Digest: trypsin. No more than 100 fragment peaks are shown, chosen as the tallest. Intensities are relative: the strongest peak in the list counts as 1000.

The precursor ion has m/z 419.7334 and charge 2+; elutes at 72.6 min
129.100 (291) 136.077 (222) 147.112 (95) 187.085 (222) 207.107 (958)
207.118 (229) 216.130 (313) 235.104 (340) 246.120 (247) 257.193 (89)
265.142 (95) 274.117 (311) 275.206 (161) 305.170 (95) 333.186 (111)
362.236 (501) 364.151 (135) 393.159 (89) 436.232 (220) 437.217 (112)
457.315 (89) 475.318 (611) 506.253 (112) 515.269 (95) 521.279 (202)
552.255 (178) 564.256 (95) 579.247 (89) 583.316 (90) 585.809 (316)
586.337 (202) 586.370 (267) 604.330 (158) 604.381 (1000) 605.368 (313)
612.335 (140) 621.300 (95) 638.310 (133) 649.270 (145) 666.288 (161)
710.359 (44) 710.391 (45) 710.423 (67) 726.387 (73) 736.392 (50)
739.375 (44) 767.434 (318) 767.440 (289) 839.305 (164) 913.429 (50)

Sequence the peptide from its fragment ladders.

The uncharged mass of the precursor at m/z 419.7334 (2+) is 837.452 Da.

Beginning at water plus a proton (19.018), read the y ions from the C-terminus:
y1 147.112: +128.094 = K
y2 275.206: +128.094 = K
y3 362.236: +87.030 = S
y4 475.318: +113.082 = L/I
y6 767.434: +292.116 = a gap consistent with E + Y
From: last y ion; to: whole peptide (MH+); difference: 71.03 = A

b ions: N-terminus first, starting mass one proton (1.007):
b2 235.104: +234.097 = a gap consistent with A + Y, or F + S, or H + P
b3 364.151: +129.047 = E
b5 564.256: +200.105 = a gap consistent with L/I + S, or T + V
Delta (MH+ - H2O - last b): 256.19 = maybe K + K

b 235.104 plus y 767.434 differs from the neutral mass plus two protons by 163.07 = Y

The match is AYEISKK (calculated mass 837.460 Da). The mass differences alone cannot distinguish L from I.

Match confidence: near certain, 99%
Annotation: 129.10: y1-18 | 136.08: Y immonium | 147.11: y1 | 207.11: a2 | 235.10: b2 | 257.19: y2-18 | 275.21: y2 | 362.24: y3 | 364.15: b3 | 457.32: y4-18 | 475.32: y4 | 564.26: b5 | 767.43: y6